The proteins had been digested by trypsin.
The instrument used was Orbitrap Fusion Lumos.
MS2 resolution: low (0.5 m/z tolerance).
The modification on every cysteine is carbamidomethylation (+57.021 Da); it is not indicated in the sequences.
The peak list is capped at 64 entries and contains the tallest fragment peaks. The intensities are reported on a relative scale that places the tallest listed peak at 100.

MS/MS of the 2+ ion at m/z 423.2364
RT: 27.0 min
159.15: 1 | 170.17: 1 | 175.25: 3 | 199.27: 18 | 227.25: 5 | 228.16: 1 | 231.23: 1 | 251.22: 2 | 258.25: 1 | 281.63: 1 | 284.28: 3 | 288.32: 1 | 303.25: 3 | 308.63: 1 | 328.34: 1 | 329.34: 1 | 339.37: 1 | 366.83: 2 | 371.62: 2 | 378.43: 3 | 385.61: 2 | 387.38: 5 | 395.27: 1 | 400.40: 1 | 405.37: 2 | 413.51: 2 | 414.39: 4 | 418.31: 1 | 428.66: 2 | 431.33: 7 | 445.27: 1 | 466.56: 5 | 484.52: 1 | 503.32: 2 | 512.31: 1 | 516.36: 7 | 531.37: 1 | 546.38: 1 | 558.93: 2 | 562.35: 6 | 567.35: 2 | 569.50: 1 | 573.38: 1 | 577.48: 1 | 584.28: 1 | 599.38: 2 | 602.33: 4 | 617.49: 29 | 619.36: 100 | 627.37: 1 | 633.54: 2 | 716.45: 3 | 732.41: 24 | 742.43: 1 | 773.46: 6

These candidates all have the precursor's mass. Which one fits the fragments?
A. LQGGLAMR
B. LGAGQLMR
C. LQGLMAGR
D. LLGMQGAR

D fits best.

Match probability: 0.99
Assigned peaks: 175.25: y1, 199.27: a2, 227.25: b2, 284.28: b3, 303.25: y3, 366.83: y7 2+, 387.38: a4, 431.33: y4, 562.35: y5, 602.33: y6-NH3, 619.36: y6, 732.41: y7